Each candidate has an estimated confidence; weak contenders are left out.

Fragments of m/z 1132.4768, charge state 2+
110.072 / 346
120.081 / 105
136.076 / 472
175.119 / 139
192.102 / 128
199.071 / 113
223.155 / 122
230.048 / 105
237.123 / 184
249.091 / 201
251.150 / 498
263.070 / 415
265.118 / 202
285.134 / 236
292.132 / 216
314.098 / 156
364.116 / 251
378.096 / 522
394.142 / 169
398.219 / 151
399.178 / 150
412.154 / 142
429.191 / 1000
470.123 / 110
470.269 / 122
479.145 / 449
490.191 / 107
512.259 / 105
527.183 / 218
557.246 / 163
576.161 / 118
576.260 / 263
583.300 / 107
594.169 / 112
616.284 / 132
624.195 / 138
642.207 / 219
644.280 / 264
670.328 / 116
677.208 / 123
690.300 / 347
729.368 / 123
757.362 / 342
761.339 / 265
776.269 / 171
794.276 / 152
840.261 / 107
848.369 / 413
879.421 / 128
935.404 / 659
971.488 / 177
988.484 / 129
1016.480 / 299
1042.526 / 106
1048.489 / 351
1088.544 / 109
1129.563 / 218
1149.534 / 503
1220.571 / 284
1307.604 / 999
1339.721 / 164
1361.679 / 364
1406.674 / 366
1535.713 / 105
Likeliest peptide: YTM[Oxidation]DDSEVSATLSSANFHLC[Carbamidomethyl] (0.99)
Mods: oxidation on M3 and carbamidomethylation on C20; Calculated monoisotopic mass: 2262.9409 Da; Explained intensity: 70%; Bond coverage: 17 of 19; Taxon: Spodoptera frugiperda; Specificity: one end was not made by the enzyme; Order taken from the database: Y1-T2, L19-C20
Fragment assignments: 429.191 y3, 1307.604 y12, 935.404 y8, 378.096 internal-M[Oxidation]DD, 1149.534 y10, 251.150 internal-HL, 136.076 imm(Y), 479.145 internal-TM[Oxidation]DD, 263.070 internal-M[Oxidation]D, 848.369 y7, 1406.674 y13, 1048.489 y9, 690.300 y5, 110.072 imm(H), 1220.571 y11, 761.339 y6, 576.260 y4, 364.116 internal-TM[Oxidation]D, 285.134 internal-FH, 642.207 b5, 527.183 b4, 292.132 y2, 265.118 b2, 249.091 internal-TM[Oxidation], 237.123 a2, 394.142 b3-H2O, 398.219 internal-FHL, 399.178 internal-NFH, 412.154 b3, 624.195 b5-H2O, 223.155 internal-HL-CO, 120.081 imm(F), 512.259 internal-NFHL, 1535.713 y14

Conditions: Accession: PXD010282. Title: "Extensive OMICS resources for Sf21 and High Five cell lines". Species in the dataset: Spodoptera frugiperda and Trichoplusia ni. Digestion enzyme: trypsin. Fragment m/z values are singly charged equivalents where a charge could be assigned, and as recorded otherwise.